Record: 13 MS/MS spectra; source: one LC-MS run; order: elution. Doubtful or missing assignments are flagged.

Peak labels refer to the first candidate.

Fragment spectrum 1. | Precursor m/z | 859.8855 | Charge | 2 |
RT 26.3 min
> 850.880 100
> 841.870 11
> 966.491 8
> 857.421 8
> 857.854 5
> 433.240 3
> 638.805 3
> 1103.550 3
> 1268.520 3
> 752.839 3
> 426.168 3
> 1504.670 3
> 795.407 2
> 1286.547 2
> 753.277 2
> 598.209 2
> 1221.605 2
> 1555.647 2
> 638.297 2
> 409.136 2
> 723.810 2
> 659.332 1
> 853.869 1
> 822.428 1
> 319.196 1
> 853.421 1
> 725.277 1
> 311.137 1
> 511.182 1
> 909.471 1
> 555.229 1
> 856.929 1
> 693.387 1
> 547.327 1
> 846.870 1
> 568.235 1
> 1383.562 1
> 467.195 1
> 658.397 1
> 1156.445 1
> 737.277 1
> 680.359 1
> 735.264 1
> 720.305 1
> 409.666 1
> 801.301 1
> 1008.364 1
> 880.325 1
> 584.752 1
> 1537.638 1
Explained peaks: 319.196 is y3 +TAK, 433.240 is y4 +N, 693.387 is y6 +FL, 822.428 is y7 +E, 909.471 is y8 +S, 966.491 is y9 +G, 1103.550 is y10 +H, 638.297 is y12 2+ +GD, 1504.670 is y14 +ND, 752.839 is y14 2+, 753.277 is b7, 1286.547 is b12, 311.137 is b3-H2O, 426.168 is b4-H2O, 598.209 is b6-H2O, 735.264 is b7-H2O, 1008.364 is b10-H2O, 1268.520 is b12-H2O, 1383.562 is b13-NH3, 1555.647 is b15-NH3, 850.880 is p-H2O 2+
Interpretation: [+42.0106]-TANDGDHGSEFLNTAK
Confidence: 85%
Intensity explained: 71%
Measured neutral mass: 1717.756 Da
Stretches of unproven order: T1-A2, N3-D4, G5-D6, F11-L12, T14-K16

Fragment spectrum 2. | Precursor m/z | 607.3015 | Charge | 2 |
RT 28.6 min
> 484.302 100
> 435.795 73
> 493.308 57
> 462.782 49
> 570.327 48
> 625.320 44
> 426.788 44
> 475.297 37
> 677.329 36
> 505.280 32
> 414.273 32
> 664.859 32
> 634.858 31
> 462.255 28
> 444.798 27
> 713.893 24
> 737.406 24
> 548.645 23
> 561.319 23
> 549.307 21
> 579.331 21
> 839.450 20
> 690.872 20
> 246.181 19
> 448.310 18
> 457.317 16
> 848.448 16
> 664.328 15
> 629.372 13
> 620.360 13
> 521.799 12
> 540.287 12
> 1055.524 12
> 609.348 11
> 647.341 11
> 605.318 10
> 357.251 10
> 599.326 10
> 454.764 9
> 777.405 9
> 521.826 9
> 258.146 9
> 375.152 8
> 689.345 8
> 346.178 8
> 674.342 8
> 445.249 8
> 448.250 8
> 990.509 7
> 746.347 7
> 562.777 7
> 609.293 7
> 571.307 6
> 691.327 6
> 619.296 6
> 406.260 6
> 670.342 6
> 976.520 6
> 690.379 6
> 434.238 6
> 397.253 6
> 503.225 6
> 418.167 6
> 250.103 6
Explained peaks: 462.255 is y4, 625.320 is y5 +Y, 839.450 is y7 +TI, 1055.524 is y9 +DT, 375.152 is b4, 258.146 is y2-H2O
Interpretation: SADTTIYSVEK
Confidence: 75%
Measured neutral mass: 1212.588 Da

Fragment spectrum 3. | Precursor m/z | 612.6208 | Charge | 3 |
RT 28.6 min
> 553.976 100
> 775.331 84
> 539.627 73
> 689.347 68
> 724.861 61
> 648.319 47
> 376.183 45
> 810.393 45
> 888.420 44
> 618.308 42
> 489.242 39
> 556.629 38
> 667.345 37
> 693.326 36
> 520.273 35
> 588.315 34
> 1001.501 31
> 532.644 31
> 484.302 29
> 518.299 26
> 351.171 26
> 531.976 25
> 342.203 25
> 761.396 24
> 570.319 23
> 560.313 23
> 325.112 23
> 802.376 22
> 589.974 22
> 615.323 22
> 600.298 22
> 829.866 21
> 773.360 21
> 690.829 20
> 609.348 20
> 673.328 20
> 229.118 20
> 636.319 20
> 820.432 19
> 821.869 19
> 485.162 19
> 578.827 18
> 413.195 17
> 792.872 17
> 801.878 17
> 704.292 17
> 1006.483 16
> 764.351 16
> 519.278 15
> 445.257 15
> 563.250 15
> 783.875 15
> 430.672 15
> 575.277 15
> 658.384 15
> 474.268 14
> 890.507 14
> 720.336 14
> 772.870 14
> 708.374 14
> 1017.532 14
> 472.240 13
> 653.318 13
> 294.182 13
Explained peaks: 519.278 is y5, 648.319 is y6 +E, 761.396 is y7 +L, 445.257 is y8 2+ +K, 667.345 is y12 2+, 724.861 is y13 2+ +D, 810.393 is y15 2+ +GN, 615.323 is y11-NH3 2+, 772.870 is y14-H2O 2+, 773.360 is y14-NH3 2+, 801.878 is y15-NH3 2+, 485.162 is b5-H2O, 802.376 is y15-NH3 2+ isotope
Interpretation: ESGNDSEEVKLEEAATK
Confidence: 90%
Intensity explained: 21%
Measured neutral mass: 1834.841 Da
Stretches of unproven order: E1-S2, G3-N4, S6-V9, E13-K17

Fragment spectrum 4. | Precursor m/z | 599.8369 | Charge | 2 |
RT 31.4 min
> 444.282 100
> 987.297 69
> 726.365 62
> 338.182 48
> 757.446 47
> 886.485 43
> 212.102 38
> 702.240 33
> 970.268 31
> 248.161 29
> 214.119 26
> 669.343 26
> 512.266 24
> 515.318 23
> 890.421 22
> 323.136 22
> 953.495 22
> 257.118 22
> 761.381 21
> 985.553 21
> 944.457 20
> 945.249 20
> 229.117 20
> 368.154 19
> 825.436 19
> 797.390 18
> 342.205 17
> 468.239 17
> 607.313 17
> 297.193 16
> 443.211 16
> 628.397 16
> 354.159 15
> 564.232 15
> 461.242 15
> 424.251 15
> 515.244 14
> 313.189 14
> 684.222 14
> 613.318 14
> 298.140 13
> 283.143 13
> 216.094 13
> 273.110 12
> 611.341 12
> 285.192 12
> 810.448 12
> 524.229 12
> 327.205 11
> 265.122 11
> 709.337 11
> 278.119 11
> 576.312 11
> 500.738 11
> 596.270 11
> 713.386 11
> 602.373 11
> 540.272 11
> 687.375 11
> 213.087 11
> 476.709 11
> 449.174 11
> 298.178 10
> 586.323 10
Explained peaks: 248.161 is y2 +TK, 444.282 is y4 +PV, 515.318 is y5 +A, 628.397 is y6 +L, 757.446 is y7 +E, 886.485 is y8 +E, 985.553 is y9 +V, 214.119 is b3 +AAA, 313.189 is b4 +V, 285.192 is a4, 298.178 is internal PVT, 443.211 is internal EELA
Interpretation: AAAVEELAPVTK
Confidence: 99%
Intensity explained: 27%
Measured neutral mass: 1197.659 Da
Stretches of unproven order: P9-V10, T11-K12

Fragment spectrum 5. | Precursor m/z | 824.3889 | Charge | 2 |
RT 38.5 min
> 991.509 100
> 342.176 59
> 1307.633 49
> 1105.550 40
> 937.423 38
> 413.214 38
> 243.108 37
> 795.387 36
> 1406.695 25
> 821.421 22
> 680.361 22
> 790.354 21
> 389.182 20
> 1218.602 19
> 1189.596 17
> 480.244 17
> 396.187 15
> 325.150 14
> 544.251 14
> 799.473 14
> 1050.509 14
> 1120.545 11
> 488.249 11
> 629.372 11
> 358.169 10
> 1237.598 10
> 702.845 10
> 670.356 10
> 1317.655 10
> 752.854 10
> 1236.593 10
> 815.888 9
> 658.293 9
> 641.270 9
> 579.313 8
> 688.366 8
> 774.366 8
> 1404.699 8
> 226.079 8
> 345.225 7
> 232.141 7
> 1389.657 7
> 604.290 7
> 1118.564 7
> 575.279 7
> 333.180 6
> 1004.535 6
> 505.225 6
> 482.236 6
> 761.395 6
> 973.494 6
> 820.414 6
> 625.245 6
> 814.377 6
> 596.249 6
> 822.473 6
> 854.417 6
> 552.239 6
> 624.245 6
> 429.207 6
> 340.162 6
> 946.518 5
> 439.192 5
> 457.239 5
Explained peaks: 505.225 is y4, 604.290 is y5 +V, 790.354 is y7 +GE, 937.423 is y8 +F, 1050.509 is y9 +L, 1218.602 is y11 +PA, 752.854 is y14 2+ +NN[+0.9840]G
Interpretation: AANN[+0.9840]GPALFGEVDNEK at M+1
Confidence: 50%
Close rivals: AAN[+0.9840]NGPALFGEVDNEK at M+1 (confidence 35%)
Measured neutral mass: 1646.763 Da (M+1 peak)

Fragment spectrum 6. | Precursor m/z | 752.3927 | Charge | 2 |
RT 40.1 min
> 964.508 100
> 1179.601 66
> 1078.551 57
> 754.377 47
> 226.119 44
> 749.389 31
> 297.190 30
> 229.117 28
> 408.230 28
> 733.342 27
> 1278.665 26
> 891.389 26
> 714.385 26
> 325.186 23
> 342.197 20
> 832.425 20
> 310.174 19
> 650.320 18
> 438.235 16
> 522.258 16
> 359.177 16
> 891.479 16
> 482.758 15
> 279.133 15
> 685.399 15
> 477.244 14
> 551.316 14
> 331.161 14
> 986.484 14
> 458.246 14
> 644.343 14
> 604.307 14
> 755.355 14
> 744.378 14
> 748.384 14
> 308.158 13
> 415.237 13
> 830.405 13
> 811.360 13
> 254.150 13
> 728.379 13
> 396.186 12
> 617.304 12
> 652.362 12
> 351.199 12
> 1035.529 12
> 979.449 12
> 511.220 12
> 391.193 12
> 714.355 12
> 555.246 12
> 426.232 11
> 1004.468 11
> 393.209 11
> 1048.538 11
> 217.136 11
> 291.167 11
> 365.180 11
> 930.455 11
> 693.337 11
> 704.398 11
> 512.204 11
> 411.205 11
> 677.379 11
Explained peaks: 291.167 is y3 +GSK, 438.235 is y4 +F, 551.316 is y5 +I, 652.362 is y6 +T, 964.508 is y9 +PTN, 482.758 is y9 2+, 1078.551 is y10 +N, 1179.601 is y11 +T, 1278.665 is y12 +V, 226.119 is b2 +[+26.0157]-QA, 325.186 is b3 +V, 426.232 is b4 +T, 749.389 is y7-NH3, 308.158 is b3-NH3, 1048.538 is b10-H2O, 297.190 is a3
Interpretation: [+26.0157]-QAVTNPTNTIFGSK
Confidence: 85%
Intensity explained: 39%
Measured neutral mass: 1502.771 Da
Stretches of unproven order: Q1-A2, P6-N8, G12-K14

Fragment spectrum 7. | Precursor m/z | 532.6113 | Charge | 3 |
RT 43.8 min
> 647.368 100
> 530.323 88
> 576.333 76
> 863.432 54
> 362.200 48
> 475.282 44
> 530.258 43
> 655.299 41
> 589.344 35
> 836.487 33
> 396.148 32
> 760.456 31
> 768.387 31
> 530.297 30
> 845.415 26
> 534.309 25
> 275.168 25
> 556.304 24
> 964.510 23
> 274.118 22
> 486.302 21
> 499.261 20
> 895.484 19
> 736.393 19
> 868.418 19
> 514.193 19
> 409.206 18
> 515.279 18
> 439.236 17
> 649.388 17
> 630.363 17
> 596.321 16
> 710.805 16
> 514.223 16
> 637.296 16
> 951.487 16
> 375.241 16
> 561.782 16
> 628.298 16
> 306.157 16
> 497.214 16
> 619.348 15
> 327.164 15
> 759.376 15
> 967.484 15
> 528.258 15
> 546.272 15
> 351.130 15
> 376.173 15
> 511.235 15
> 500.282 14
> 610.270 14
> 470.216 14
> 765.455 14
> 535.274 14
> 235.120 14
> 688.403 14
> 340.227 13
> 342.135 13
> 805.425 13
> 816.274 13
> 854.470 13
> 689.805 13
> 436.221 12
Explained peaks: 275.168 is y3 +GAK, 362.200 is y4 +S, 475.282 is y5 +L, 576.333 is y6 +T, 647.368 is y7 +A, 760.456 is y8 +L, 596.321 is y13 2+, 274.118 is b3-H2O
Interpretation: GSFITSN[+0.9840]GALATLSGAK
Confidence: 85%
Intensity explained: 24%
Measured neutral mass: 1594.812 Da
Stretches of unproven order: G1-I4, T5-A9, G15-K17

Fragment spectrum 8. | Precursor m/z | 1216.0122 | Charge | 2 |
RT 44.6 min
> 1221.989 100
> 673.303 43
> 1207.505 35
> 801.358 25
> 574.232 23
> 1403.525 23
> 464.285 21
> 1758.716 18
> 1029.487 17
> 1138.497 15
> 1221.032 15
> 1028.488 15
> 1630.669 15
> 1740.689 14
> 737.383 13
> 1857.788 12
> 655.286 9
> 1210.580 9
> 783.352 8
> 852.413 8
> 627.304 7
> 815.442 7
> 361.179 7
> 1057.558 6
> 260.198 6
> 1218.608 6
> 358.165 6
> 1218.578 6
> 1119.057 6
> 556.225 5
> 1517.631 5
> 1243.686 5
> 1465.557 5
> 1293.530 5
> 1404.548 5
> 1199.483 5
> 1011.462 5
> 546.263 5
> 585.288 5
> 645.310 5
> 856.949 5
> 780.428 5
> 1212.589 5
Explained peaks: 260.198 is y2 +IK, 464.285 is y4 +GF, 737.383 is y7 +GSE, 1138.497 is y11, 1403.525 is y13 +C[+47.9847]N, 1630.669 is y15 +NL, 1758.716 is y16 +Q, 1857.788 is y17 +V, 358.165 is b3 +LDE, 574.232 is b5 +SE, 673.303 is b6 +V, 801.358 is b7 +Q, 1028.488 is b9 +NL, 1293.530 is b11 +C[+47.9847]N, 1465.557 is b13 +DG, 1740.689 is y16-H2O, 556.225 is b5-H2O, 655.286 is b6-H2O, 783.352 is b7-H2O, 1011.462 is b9-NH3, 645.310 is a6, 1207.505 is p-NH3 2+, 1029.487 is b9 isotope
Interpretation: LDESEVQNLC[+47.9847]NDGDNGSEGFIK
Confidence: 40%
Measured neutral mass: 2430.010 Da

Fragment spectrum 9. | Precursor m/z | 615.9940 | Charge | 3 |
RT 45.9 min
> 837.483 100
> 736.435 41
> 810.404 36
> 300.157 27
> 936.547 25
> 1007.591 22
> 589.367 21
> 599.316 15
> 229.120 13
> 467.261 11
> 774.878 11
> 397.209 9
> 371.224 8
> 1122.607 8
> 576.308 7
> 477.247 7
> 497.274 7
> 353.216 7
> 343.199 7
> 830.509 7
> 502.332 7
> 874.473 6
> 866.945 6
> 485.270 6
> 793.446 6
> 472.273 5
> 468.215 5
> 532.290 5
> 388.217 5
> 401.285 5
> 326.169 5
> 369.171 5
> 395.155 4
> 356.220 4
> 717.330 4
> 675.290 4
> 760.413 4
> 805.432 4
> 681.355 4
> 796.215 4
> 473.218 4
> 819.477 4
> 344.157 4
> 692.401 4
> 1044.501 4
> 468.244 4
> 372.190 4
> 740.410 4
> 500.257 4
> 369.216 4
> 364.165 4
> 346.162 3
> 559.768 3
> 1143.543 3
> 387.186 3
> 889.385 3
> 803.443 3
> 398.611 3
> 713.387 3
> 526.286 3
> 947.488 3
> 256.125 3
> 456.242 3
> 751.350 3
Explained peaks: 364.165 is y3 +C[+57.0215]GK, 477.247 is y4 +I, 576.308 is y5 +V, 803.443 is y7 +QV, 874.473 is y8 +A, 774.878 is y14 2+, 810.404 is y15 2+ +A, 866.945 is y16 2+ +I
Interpretation: LIAGFFDHAAQVVIC[+57.0215]GK
Confidence: 99%
Intensity explained: 14%
Measured neutral mass: 1844.960 Da
Stretches of unproven order: G4-A9, Q11-V12, C15-K17

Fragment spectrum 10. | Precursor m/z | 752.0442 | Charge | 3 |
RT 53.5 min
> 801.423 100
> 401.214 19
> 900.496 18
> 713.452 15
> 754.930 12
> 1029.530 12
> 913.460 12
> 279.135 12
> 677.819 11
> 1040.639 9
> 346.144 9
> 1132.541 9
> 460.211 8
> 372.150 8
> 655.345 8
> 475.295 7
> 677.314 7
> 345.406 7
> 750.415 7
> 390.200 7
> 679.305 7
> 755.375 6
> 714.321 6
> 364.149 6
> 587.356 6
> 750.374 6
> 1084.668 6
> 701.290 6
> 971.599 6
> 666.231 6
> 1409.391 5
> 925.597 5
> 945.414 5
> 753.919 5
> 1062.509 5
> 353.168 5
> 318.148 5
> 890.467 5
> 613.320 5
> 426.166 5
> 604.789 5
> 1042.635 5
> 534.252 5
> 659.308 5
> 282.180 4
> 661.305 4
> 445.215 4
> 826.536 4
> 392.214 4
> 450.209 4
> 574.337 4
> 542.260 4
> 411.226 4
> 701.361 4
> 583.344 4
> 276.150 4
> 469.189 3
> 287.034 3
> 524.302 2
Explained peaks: 801.423 is y6, 401.214 is y6 2+, 900.496 is y7 +V, 1029.530 is y8 +E, 282.180 is b3 +PLA, 411.226 is b4 +E, 524.302 is b5 +L, 655.345 is b6 +M, 392.214 is y6-H2O 2+, 372.150 is internal NQE
Interpretation: PLAELMQEANQEVPEWLTR
Confidence: 90%
Intensity explained: 37%
Measured neutral mass: 2253.111 Da
Stretches of unproven order: P1-A3, Q7-Q11, P14-R19

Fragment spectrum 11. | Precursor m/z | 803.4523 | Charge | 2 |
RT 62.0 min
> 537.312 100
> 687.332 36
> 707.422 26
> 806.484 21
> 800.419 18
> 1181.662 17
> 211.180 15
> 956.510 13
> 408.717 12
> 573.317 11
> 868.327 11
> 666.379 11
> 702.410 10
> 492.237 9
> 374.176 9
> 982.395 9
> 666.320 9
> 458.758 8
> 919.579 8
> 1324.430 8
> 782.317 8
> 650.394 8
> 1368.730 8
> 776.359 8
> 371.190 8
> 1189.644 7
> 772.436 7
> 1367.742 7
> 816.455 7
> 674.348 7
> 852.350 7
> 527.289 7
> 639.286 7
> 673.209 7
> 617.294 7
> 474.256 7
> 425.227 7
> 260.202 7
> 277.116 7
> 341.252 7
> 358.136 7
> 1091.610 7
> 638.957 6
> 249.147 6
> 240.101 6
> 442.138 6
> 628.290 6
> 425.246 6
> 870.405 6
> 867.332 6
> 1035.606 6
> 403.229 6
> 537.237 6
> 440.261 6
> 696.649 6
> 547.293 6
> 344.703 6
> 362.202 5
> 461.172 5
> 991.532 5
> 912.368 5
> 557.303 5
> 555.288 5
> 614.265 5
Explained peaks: 440.261 is y4, 537.312 is y5 +P, 650.394 is y6 +I, 707.422 is y7 +G, 806.484 is y8 +V, 919.579 is y9 +L, 1181.662 is y11 +FD, 1367.742 is y13 +GE, 425.246 is b4, 687.332 is b6 +FD, 800.419 is b7 +L, 956.510 is b9 +VG, 211.180 is a2, 277.116 is internal EF
Interpretation: [+26.0157]-VLGEFDLVGIPPAPR
Confidence: 90%
Intensity explained: 45%
Measured neutral mass: 1604.890 Da
Stretches of unproven order: V1-L2, G3-E4, F5-D6, P12-R15

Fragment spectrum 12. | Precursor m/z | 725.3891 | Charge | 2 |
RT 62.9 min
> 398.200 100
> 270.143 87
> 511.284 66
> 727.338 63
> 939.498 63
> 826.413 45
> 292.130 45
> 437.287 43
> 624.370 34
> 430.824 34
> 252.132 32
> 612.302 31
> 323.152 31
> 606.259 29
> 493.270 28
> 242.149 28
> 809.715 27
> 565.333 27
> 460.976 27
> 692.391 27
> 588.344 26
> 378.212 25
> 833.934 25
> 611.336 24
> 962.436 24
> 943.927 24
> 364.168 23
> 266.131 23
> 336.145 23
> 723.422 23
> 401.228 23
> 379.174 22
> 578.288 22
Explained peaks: 612.302 is y5, 727.338 is y6 +D, 364.168 is y6 2+, 826.413 is y7 +V, 939.498 is y8 +L, 270.143 is b2 +[+42.0106]-VQ, 398.200 is b3 +Q, 511.284 is b4 +L, 624.370 is b5 +L, 252.132 is b2-H2O, 493.270 is b4-H2O, 242.149 is a2
Interpretation: [+42.0106]-VQQLLVDFFNGK
Confidence: 40%
Measured neutral mass: 1448.764 Da

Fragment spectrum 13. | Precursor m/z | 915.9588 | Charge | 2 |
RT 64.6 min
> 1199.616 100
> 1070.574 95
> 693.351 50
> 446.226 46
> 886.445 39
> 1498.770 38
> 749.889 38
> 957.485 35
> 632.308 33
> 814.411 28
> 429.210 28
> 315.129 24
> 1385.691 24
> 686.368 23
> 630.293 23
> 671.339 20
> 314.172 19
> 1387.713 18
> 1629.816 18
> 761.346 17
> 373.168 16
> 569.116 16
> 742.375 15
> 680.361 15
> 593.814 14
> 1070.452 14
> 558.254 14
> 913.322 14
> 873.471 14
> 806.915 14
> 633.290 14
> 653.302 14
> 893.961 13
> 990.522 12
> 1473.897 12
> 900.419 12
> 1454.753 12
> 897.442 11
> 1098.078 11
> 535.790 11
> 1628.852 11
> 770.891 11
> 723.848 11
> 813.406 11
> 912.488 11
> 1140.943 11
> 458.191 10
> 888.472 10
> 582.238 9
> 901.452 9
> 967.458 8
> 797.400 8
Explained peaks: 446.226 is y4, 632.308 is y5 +W, 761.346 is y6 +E, 686.368 is b6, 886.445 is b8 +EA, 957.485 is b9 +A, 1070.574 is b10 +I, 535.790 is b10 2+, 1199.616 is b11 +E, 1385.691 is b12 +W, 693.351 is b12 2+, 1498.770 is b13 +L, 749.889 is b13 2+, 814.411 is b14 2+ +E, 315.129 is y3-H2O, 797.400 is b7-H2O, 314.172 is internal IEA, 429.210 is internal IEW, 558.254 is internal EWLE
Interpretation: KIEDSIEAAIEWLEAN
Confidence: 99%
Intensity explained: 61%
Measured neutral mass: 1829.903 Da
Stretches of unproven order: K1-I6, E7-A8, A15-N16

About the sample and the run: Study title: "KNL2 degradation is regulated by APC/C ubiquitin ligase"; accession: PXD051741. The analysed material came from Arabidopsis thaliana. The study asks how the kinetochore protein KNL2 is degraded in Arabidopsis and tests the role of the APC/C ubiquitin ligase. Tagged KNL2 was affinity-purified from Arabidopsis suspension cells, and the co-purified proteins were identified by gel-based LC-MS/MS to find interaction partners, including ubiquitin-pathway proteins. Experimental condition: extract: IgG bead affinity purification, in-gel tryptic digest. The peptides result from digestion with trypsin. Instrument | maXis.